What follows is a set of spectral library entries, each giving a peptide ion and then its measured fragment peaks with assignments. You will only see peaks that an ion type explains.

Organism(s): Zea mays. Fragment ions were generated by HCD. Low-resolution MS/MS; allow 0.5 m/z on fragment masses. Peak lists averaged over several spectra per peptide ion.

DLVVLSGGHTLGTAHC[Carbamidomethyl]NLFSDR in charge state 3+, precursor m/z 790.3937
175.17 23 y1
328.26 85 b3
427.35 25 b4
551.41 4 y9-18^2
610.78 17 y17^3 or y10^2
637.40 5 y5
666.45 5 b7-18
746.62 14 y13^2
751.47 14 y6
906.71 31 y17-18^2
911.51 27 y7
915.72 100 y17^2
1012.80 21 y19-18^2
1021.77 67 y19^2
1048.59 23 y8
1049.55 11 y8+i
1119.59 15 y9
1120.60 7 y9+i
1220.64 11 y10
1260.61 8 y11-17
1277.65 44 y11
1278.63 22 y11+i
1390.74 22 y12
1391.71 12 y12+i
1474.79 2 y13-17
1491.77 18 y13
1492.79 10 y13+i
ID confidence: 99%